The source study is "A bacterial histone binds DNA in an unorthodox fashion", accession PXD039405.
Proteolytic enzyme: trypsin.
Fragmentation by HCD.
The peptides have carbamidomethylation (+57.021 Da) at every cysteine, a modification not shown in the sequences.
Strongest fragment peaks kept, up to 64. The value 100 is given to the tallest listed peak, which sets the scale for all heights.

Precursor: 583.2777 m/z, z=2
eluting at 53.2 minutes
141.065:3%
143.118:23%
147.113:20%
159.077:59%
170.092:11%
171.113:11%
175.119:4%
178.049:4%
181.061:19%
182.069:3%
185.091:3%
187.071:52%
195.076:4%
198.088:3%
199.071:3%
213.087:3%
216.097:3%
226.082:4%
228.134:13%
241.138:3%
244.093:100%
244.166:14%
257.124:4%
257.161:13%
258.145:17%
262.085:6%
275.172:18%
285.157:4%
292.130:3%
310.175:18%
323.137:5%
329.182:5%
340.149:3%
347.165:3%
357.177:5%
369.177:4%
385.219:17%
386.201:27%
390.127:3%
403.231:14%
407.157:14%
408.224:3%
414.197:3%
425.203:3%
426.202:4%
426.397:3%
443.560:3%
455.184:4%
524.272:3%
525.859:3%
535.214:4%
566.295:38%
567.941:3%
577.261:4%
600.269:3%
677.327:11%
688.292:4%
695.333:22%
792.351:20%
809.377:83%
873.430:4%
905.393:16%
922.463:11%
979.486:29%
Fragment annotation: 147.11 y1+ +K; 275.17 y2+ +Q; 403.23 y3+ +Q; 566.30 y4+ +Y; 695.33 y5+ +E; 809.38 y6+ +N; 922.46 y7+ +L; 979.49 y8+ +G; 187.07 b2+ +DA; 244.09 b3+ +G; 357.18 b4+ +L; 600.27 b6+ +NE; 257.16 y2-H2O+; 258.15 y2-NH3+; 385.22 y3-H2O+; 386.20 y3-NH3+; 677.33 y5-H2O+; 792.35 y6-NH3+; 226.08 b3-H2O+; 159.08 a2+; 216.10 a3+; 329.18 a4+; 143.12 GL-CO internal; 171.11 GL internal; 228.13 LN internal; 257.12 QQ internal; 285.16 GLN internal; 292.13 YQ internal; 407.16 NEY internal; 414.20 GLNE internal; 535.21 NEYQ internal
Match: DAGLNEYQQK
Confidence: 99%
Elemental formula: C49H76N14O19
Precursor mass error: -0.2 ppm
Explained intensity: 79%
Order not shown by the fragments: D1-A2